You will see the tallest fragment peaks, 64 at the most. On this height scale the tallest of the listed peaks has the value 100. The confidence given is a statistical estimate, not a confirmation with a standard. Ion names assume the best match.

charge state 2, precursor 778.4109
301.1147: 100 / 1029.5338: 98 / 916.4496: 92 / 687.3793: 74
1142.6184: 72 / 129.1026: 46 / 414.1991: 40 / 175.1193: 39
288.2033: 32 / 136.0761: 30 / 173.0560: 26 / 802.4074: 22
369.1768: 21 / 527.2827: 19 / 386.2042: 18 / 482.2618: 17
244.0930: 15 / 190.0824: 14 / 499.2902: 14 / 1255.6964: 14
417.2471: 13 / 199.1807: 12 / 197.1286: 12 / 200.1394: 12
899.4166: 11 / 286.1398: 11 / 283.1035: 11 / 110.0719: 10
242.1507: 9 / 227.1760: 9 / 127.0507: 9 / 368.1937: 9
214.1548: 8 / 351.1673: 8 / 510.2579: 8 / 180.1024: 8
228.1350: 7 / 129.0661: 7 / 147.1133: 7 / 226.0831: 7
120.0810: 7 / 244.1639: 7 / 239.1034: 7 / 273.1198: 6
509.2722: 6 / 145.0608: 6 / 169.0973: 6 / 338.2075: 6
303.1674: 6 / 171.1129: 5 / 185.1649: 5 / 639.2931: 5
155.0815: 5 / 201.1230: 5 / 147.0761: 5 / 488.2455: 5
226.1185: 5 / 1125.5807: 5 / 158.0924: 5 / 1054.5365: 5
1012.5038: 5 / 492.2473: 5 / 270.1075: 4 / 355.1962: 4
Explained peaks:
175.12	y1+ +R
288.20	y2+ +L
417.25	y3+ +E
687.38	y6+ +GNV
802.41	y7+ +D
916.45	y8+ +N
1029.53	y9+ +I
1142.62	y10+ +L
1255.70	y11+ +I
173.06	b2+ +GD
301.11	b3+ +Q
414.20	b4+ +I
527.28	b5+ +L
158.09	y1-NH3+
499.29	y4-NH3+
899.42	y8-NH3+
1012.50	y9-NH3+
283.10	b3-H2O+
509.27	b5-H2O+
510.26	b5-NH3+
145.06	a2+
273.12	a3+
386.20	a4+
199.18	internal IL-CO
200.14	internal IN-CO
214.15	internal QI-CO
227.18	internal IL
228.14	internal IN
242.15	internal QI
244.09	internal DQ
Match: GDQILINDGNVELR, probability 0.99
Formula: C65H110N20O24 | Calculated mass: 1554.8002 Da | Error: +4.5 ppm | Matched intensity: 72% | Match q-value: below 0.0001 | Precursor neutral mass: 1554.807 Da

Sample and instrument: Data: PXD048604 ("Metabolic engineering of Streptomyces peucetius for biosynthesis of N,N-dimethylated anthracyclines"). Species: Streptomyces peucetius subsp. caesius. Enzymatic digestion was performed using trypsin. MS/MS on Q Exactive HF, fragmentation by HCD.